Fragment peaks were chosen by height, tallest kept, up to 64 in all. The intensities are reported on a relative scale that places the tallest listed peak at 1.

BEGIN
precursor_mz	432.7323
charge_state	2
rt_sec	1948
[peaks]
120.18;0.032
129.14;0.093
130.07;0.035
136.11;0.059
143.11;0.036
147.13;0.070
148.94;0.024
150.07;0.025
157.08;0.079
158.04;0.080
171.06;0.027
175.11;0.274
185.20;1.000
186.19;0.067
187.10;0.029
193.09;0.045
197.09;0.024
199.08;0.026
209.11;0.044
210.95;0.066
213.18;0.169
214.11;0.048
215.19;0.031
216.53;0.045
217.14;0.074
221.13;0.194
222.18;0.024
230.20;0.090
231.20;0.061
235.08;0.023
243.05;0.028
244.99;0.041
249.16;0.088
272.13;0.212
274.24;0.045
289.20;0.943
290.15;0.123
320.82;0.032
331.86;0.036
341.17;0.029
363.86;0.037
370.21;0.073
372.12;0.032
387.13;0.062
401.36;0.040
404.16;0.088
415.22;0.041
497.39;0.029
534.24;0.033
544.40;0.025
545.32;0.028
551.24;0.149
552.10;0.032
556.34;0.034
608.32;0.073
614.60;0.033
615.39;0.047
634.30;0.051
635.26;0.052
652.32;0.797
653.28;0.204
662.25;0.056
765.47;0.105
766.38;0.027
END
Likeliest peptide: VITFDNR (prob. 99%)
PTMs: none; Formula: C38H61N11O12; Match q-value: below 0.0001; Observed mass: 863.450 Da
Fragment annotation: y1 at 175.11, y2 at 289.20, y3 at 404.16, y4 at 551.24, y5 at 652.32, y6 at 765.47, b2 at 213.18, y1-H2O at 157.08, y2-NH3 at 272.13, y3-NH3 at 387.13, y4-NH3 at 534.24, y5-H2O at 634.30, y5-NH3 at 635.26, a2 at 185.20, imm(F) at 120.18, y4 iso1 at 552.10, y5 iso1 at 653.28, y6 iso1 at 766.38

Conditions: The sample was sourced from Mycolicibacterium smegmatis. Recorded for this sample: material: whole cells; medium: Middlebrook 7H9; time: mid-exponential phase (OD600 0.8); genotype: nagA deletion mutant. The protease here was trypsin. Instrument for these spectra: Orbitrap Fusion. Fragment m/z values are accurate only to about 0.5.